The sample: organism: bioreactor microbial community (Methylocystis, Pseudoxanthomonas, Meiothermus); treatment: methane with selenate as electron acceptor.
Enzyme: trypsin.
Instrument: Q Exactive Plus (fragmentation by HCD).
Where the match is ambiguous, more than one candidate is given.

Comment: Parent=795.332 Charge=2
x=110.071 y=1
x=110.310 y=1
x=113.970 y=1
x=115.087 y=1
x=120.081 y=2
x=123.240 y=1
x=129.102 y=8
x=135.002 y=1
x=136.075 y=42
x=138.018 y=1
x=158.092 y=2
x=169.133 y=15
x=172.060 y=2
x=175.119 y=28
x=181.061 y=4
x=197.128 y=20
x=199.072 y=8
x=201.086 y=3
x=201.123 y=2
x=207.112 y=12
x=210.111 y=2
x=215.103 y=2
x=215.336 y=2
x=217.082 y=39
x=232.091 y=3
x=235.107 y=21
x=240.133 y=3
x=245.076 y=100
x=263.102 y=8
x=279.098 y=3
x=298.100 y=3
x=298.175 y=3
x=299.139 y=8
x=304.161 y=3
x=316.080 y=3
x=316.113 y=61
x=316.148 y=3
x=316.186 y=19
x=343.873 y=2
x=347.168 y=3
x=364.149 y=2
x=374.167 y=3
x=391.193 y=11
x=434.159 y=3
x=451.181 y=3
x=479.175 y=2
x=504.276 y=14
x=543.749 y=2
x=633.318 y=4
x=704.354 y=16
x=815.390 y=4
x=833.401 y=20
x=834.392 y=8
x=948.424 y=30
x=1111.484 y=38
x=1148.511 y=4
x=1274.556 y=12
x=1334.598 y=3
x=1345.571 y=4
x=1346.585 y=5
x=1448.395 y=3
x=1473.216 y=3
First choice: DEAYYDEGELTER (0.99)
Mods: none | Chemical formula: C67H96N16O29 | Calculated mass: 1588.6529 Da | Intensity explained: 71% | Bonds covered: 8 of 12 | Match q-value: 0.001 | Precursor neutral mass: 1588.649 Da | Stretches of unproven order: D1-E2, G8-T11
Peak assignments:
- b2, 245.076
- b3, 316.113
- imm. Y, 136.075
- a2, 217.082
- y9, 1111.484
- y8, 948.424
- y1, 175.119
- int(AY), 235.107
- y7, 833.401
- y6, 704.354
- y10, 1274.556
- int(AY-CO), 207.112
- y11 M+1, 1346.585
- y7-H2O, 815.390
- y11, 1345.571
- int(YD), 279.098
- y2, 304.161
- b3-H2O, 298.100
- a4, 451.181
- int(EA), 201.086
- b4, 479.175
- y1-NH3, 158.092
- int(EAY), 364.149